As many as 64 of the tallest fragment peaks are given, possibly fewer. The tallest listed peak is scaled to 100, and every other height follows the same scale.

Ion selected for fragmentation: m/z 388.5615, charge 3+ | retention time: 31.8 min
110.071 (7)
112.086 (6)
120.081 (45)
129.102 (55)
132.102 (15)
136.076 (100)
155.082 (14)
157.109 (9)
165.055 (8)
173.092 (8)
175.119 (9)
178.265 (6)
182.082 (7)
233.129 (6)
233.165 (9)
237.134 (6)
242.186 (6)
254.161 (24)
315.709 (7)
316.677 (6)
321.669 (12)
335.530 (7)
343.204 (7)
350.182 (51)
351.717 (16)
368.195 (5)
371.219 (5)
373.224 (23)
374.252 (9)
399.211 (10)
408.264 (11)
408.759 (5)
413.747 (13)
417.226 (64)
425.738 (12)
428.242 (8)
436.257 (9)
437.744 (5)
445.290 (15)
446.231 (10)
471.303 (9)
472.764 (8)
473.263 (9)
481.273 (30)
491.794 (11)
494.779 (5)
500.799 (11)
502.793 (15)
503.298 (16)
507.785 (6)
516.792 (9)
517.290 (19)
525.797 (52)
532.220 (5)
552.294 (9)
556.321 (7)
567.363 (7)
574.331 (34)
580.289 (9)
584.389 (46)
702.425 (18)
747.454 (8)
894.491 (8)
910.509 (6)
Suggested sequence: RPYYPRKAL, probability 99%
Elemental formula: C55H86N16O12
Calculated mass: 1162.6611 Da
Error: +1.3 ppm
Backbone bonds with an ion: 5 of 8
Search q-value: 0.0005
Taxon: Homo sapiens
Neutral mass: 1162.663 Da
Peak identities: y1 +L = 132.102; y5 = 584.389; y6 +Y = 747.454; y7 +Y = 910.509; b2 +RP = 254.161; b3 +Y = 417.226; b4 +Y = 580.289; b7 2+ +PRK = 481.273; b8 2+ +A = 516.792; y5-NH3 = 567.363; b2-NH3 = 237.134; b3-H2O = 399.211; b7-NH3 2+ = 472.764; b8-H2O 2+ = 507.785; a4 = 552.294; R-NH3 immonium = 112.086; Y immonium = 136.076; b7-NH3 2+ isotope = 473.263

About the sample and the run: The sample was obtained from Homo sapiens. Recorded for this sample: clinical group: acute myeloid leukemia; extract: HLA-bound peptides (immunoprecipitation). The peptides were analyzed without enzymatic digestion. Fragmentation method: HCD.